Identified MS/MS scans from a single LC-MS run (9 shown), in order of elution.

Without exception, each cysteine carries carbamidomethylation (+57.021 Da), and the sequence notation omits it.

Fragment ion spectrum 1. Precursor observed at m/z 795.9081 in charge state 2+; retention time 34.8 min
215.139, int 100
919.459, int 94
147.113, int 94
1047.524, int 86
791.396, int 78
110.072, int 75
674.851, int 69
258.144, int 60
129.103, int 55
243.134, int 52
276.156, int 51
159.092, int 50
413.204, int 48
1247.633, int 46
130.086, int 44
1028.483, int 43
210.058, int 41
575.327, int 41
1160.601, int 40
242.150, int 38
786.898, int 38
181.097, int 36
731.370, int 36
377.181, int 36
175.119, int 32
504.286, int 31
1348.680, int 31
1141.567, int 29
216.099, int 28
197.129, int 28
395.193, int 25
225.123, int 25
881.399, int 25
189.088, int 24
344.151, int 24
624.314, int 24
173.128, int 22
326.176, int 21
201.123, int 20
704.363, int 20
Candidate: ELTSLQQSEASNRK
Estimated probability: 99%
Fragment assignments: 129.103 is y1-H2O, 130.086 is y1-NH3, 147.113 is y1, 173.128 is internal SL-CO, 189.088 is internal TS, 201.123 is internal SL, 215.139 is a2, 216.099 is internal QS, 225.123 is b2-H2O, 242.150 is internal LQ, 243.134 is b2, 413.204 is b4-H2O, 504.286 is y4, 575.327 is y5, 624.314 is y11 2+, 674.851 is y12 2+, 704.363 is y6, 786.898 is p-H2O 2+, 791.396 is y7, 919.459 is y8, 1047.524 is y9, 1160.601 is y10, 1247.633 is y11, 1348.680 is y12

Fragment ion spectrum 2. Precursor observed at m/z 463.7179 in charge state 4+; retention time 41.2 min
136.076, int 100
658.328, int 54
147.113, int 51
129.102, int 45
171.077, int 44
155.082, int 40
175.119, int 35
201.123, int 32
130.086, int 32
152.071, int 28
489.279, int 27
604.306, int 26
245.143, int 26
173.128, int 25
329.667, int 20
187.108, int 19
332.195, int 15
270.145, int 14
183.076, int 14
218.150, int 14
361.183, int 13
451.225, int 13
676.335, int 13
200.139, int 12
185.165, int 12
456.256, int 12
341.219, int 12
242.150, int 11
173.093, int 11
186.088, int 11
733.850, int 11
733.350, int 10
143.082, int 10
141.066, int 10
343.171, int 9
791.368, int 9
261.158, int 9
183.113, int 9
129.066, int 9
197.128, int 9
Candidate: EAANDIRGEYEDARDK
Estimated probability: 90%
Fragment assignments: 129.102 is y1-H2O, 130.086 is y1-NH3, 136.076 is Y immonium, 147.113 is y1, 173.093 is a2, 183.076 is b2-H2O, 245.143 is y4 2+, 343.171 is internal RGE, 451.225 is y11 3+, 456.256 is internal IRGE, 489.279 is y4, 604.306 is y5, 676.335 is y11 2+, 733.350 is y6, 733.850 is y12 2+

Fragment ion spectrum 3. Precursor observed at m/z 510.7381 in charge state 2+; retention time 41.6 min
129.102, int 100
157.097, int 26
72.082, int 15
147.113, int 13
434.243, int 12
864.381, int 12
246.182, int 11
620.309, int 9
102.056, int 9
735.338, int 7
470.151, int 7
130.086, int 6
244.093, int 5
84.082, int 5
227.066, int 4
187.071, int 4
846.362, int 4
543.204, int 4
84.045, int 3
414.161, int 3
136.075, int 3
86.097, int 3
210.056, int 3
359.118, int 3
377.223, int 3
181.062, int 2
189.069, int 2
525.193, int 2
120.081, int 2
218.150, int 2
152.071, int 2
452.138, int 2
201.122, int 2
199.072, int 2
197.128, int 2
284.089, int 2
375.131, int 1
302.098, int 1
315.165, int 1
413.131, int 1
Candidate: GVEDGEGMVK
Estimated probability: 99%
Fragment assignments: 72.082 is V immonium, 84.045 is E-H2O immonium, 84.082 is K-NH3 immonium, 102.056 is E immonium, 129.102 is a2, 130.086 is y1-NH3, 147.113 is y1, 157.097 is b2, 187.071 is internal GE, 189.069 is internal GM, 244.093 is internal GEG, 246.182 is y2, 284.089 is internal EDG-H2O, 302.098 is internal EDG, 359.118 is internal DGEG, 375.131 is internal GEGM, 377.223 is y3, 434.243 is y4, 620.309 is y6, 735.338 is y7, 846.362 is y8-H2O, 864.381 is y8

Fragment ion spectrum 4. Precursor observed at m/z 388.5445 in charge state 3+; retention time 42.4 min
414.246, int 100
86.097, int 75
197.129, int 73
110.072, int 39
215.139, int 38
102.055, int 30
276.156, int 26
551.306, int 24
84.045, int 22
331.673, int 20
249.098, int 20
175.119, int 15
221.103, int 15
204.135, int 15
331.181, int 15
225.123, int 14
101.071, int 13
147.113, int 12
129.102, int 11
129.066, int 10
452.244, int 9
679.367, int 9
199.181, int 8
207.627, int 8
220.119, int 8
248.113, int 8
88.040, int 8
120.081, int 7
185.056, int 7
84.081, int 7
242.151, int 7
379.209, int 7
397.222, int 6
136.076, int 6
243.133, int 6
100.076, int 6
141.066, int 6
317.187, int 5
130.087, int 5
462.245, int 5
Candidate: ELEIQHPAAR
Estimated probability: 99%
Fragment assignments: 84.045 is E-H2O immonium, 86.097 is L/I immonium, 101.071 is Q immonium, 102.055 is a1, 110.072 is H immonium, 175.119 is y1, 207.627 is y4 2+, 215.139 is a2, 225.123 is b2-H2O, 242.151 is internal IQ, 243.133 is b2, 276.156 is y5 2+, 331.673 is y6-NH3 2+, 379.209 is internal IQH, 397.222 is y4-NH3, 414.246 is y4, 452.244 is y8-H2O 2+, 551.306 is y5, 679.367 is y6

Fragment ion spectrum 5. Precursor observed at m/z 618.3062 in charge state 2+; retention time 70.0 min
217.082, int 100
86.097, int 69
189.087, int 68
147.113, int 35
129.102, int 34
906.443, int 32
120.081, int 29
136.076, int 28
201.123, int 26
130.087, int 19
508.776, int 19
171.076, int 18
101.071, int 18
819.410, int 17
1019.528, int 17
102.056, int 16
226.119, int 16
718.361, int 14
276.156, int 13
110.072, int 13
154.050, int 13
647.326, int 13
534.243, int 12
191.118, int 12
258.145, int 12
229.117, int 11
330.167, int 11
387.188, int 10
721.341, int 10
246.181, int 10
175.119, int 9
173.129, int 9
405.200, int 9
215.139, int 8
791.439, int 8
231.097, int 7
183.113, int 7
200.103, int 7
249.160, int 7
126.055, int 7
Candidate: SELSTALEEEK
Estimated probability: 99%
Fragment assignments: 86.097 is L/I immonium, 102.056 is E immonium, 129.102 is y1-H2O, 130.087 is y1-NH3, 147.113 is y1, 173.129 is internal LS-CO, 183.113 is internal LS-H2O, 189.087 is a2, 201.123 is internal LS, 217.082 is b2, 258.145 is y2-H2O, 276.156 is y2, 330.167 is b3, 387.188 is y3-H2O, 405.200 is y3, 534.243 is y4, 647.326 is y5, 718.361 is y6, 819.410 is y7, 906.443 is y8, 1019.528 is y9

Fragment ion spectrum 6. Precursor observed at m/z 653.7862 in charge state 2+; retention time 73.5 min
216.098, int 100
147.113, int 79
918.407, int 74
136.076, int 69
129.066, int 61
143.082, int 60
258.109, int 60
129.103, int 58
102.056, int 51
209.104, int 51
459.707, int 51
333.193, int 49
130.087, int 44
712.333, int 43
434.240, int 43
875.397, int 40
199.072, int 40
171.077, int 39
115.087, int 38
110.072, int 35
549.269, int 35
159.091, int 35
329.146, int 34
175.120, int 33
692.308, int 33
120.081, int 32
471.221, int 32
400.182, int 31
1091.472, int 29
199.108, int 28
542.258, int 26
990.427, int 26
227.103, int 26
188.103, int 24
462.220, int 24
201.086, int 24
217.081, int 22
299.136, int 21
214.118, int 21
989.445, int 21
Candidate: TNTDYYDTWK
Estimated probability: 99%
Fragment assignments: 129.103 is y1-H2O, 130.087 is y1-NH3, 136.076 is Y immonium, 147.113 is y1, 159.091 is W immonium, 188.103 is a2, 199.072 is b2-NH3, 216.098 is b2, 217.081 is internal TD, 299.136 is b3-H2O, 333.193 is y2, 434.240 is y3, 549.269 is y4, 712.333 is y5, 875.397 is y6, 990.427 is y7, 1091.472 is y8
Further peaks fit a co-eluting peptide: AADAAAAAEEVAPETEGEEK [z=3] - 143.082 is b2, 258.109 is b3, 329.146 is b4, 400.182 is b5, 462.220 is y4, 471.221 is b6, 542.258 is b7, 692.308 is y6, 918.407 is y8, 989.445 is y9

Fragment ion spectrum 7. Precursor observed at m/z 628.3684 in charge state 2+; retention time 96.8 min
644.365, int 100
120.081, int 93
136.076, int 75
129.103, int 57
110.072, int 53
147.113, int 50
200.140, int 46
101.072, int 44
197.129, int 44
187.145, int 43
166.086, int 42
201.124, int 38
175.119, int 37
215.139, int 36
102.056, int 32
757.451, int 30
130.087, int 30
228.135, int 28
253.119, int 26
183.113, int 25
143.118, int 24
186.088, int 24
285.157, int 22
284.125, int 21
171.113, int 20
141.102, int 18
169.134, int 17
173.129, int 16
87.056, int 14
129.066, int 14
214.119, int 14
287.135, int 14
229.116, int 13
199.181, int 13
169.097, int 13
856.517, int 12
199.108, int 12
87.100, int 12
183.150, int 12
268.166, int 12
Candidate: LTANVIPGETLK
Estimated probability: 90%
Fragment assignments: 87.056 is N immonium, 102.056 is E immonium, 129.103 is y1-H2O, 130.087 is y1-NH3, 147.113 is y1, 187.145 is a2, 197.129 is b2-H2O, 215.139 is b2, 268.166 is b3-H2O, 284.125 is internal PGE, 285.157 is internal ANV, 287.135 is internal TAN, 644.365 is y6, 757.451 is y7, 856.517 is y8

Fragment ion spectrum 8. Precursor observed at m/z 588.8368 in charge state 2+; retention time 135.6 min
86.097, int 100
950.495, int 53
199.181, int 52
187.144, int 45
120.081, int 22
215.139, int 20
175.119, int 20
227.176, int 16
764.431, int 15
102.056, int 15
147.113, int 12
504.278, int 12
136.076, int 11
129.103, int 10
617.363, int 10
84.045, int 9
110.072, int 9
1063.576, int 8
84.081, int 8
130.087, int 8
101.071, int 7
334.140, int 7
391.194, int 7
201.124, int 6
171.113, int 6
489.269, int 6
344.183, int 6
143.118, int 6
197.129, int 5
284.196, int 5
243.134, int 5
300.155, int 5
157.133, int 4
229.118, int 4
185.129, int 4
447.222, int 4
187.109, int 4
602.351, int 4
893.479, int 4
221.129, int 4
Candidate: LLGEFILSER
Estimated probability: 99%
Fragment assignments: 84.045 is E-H2O immonium, 86.097 is L/I immonium, 102.056 is E immonium, 120.081 is F immonium, 143.118 is internal LG-CO, 171.113 is internal LG, 175.119 is y1, 199.181 is a2, 201.124 is internal LS, 227.176 is b2, 284.196 is b3, 300.155 is internal LGE, 334.140 is internal GEF, 391.194 is y3, 447.222 is internal LGEF, 504.278 is y4, 617.363 is y5, 764.431 is y6, 893.479 is y7, 950.495 is y8, 1063.576 is y9

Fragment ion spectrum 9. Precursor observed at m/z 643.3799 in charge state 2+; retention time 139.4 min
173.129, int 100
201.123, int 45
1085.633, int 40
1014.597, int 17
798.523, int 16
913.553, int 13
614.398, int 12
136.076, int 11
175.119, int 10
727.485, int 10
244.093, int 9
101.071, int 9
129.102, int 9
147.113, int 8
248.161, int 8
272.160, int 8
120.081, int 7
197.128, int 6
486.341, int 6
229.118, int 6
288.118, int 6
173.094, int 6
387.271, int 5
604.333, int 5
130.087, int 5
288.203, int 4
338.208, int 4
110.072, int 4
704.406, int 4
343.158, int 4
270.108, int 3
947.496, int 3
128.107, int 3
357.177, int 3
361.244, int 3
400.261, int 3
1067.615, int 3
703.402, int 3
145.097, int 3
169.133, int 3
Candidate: TVATDALQVVLR
Estimated probability: 99%
Fragment assignments: 101.071 is Q immonium, 145.097 is internal AT-CO, 173.094 is internal AT, 173.129 is a2, 175.119 is y1, 201.123 is b2, 270.108 is internal ATD-H2O, 272.160 is b3, 288.118 is internal ATD, 288.203 is y2, 387.271 is y3, 486.341 is y4, 614.398 is y5, 727.485 is y6, 798.523 is y7, 913.553 is y8, 1014.597 is y9, 1067.615 is y10-H2O, 1085.633 is y10

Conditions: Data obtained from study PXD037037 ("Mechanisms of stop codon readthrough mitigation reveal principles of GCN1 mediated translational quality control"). Species in the dataset: Caenorhabditis elegans and Homo sapiens. Proteolytic enzyme: trypsin. Spectra from Q Exactive HF, fragmentation method HCD.